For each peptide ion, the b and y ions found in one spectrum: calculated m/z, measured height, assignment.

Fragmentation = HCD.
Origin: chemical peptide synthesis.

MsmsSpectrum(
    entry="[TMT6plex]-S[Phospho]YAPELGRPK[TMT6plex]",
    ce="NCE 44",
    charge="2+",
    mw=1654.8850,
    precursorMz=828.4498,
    mzs=[376.276,397.169,400.271,473.328,513.319,548.837,629.430,686.451,799.535,928.578,1025.630,1096.668,1259.731],
    intensities=[150,90,40,999,110,20,30,60,150,20,210,90,50],
    annotation=["y1","b1","y5²⁺","y2","y7²⁺","y8²⁺","y3","y4","y5","y6","y7","y8","y9"]
)

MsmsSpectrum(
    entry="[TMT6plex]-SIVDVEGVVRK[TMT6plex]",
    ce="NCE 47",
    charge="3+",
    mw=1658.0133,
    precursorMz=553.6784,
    mzs=[316.226,317.202,365.760,376.276,394.271,430.286,458.793,508.327,529.355,532.377,565.840,642.380,644.382,671.916,743.450,787.535,872.493,916.578,929.514,1015.646,1028.583,1130.673,1229.741],
    intensities=[16,564,16,596,274,628,16,258,193,16,32,32,999,32,177,81,113,48,145,48,16,64,32],
    annotation=["y3²⁺","b1","y4²⁺","y1","y5²⁺","b2","y6²⁺","y7²⁺","b3","y2","y8²⁺","b10²⁺","b4","y10²⁺","b5","y5","b6","y6","b7","y7","b8","y8","y9"]
)

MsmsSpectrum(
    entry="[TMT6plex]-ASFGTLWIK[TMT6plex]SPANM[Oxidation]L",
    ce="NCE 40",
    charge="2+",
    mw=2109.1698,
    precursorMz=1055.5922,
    mzs=[279.137,301.207,388.239,393.180,535.308,561.270,592.329,693.377,731.945,775.461,788.442,806.461,823.987,859.506,916.527,992.540,1105.624,1462.882],
    intensities=[40,669,649,60,310,50,420,939,430,280,190,999,30,100,100,579,300,20],
    annotation=["y2","b1","b2","y3","b3","y5","b4","b5","b9²⁺","b10²⁺","y12²⁺","b6","b11²⁺","b12²⁺","b13²⁺","b7","b8","b9"]
)

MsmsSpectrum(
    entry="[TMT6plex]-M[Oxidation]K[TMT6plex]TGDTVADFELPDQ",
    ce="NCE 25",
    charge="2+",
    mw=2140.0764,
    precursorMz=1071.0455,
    mzs=[147.076,262.103,359.156,472.240,604.341,639.860,697.374,748.351,770.908,835.429,882.946,891.971,940.497,998.011,1007.560,1134.531,1207.676,1278.713,1393.740,1540.808,1669.851,1782.935],
    intensities=[40,40,609,110,30,30,160,20,70,549,30,999,10,190,40,10,30,20,30,10,20,40],
    annotation=["y1","y2","y3","y4","b7²⁺","b8²⁺","b9²⁺","y6","b10²⁺","b11²⁺","y14²⁺","b12²⁺","b13²⁺","b14²⁺","b5","y10","b7","b8","b9","b10","b11","b12"]
)

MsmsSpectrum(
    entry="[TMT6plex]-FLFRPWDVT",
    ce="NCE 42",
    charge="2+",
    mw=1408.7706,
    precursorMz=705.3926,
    mzs=[120.066,219.134,377.239,397.250,445.776,490.323,538.816,596.329,617.293,637.391,645.863,773.394,793.492,920.462,1033.547,1191.651],
    intensities=[40,30,450,140,40,709,40,999,110,410,50,50,30,120,270,120],
    annotation=["y1","y2","b1","b4²⁺","b5²⁺","b2","b6²⁺","b7²⁺","y5","b3","b8²⁺","y6","b4","y7","y8","b7"]
)

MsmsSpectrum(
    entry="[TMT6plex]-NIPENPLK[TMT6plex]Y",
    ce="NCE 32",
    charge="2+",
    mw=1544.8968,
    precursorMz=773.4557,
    mzs=[344.213,457.297,539.339,545.311,554.350,601.853,652.423,682.919,749.476,797.435,863.519,894.488,992.561,1007.572,1089.614,1202.698],
    intensities=[579,809,160,20,10,20,20,390,430,240,170,20,40,70,999,90],
    annotation=["b1","b2","y2","y7²⁺","b3","y8²⁺","y3","b8²⁺","y4","b5","y5","b6","y6","b7","y7","y8"]
)

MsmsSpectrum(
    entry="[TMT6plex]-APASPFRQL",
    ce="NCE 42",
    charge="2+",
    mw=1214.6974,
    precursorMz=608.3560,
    mzs=[132.102,260.160,301.207,398.260,416.262,469.297,478.779,542.809,556.329,563.330,660.383,747.415,800.450,818.452,915.505],
    intensities=[40,40,999,50,60,240,190,20,689,10,120,70,90,100,410],
    annotation=["y1","y2","b1","b2","y3","b3","b7²⁺","b8²⁺","b4","y4","y5","y6","b6","y7","y8"]
)

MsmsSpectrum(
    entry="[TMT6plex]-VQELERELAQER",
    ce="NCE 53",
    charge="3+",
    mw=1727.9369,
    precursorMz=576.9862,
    mzs=[175.119,304.162,329.239,432.220,451.246,457.297,492.787,503.257,557.309,586.340,613.851,616.341,699.424,745.384,828.466],
    intensities=[999,120,739,90,10,709,140,220,110,579,20,190,120,100,70],
    annotation=["y1","y2","b1","y3","y7²⁺","b2","b6²⁺","y4","b7²⁺","b3","b8²⁺","y5","b4","y6","b5"]
)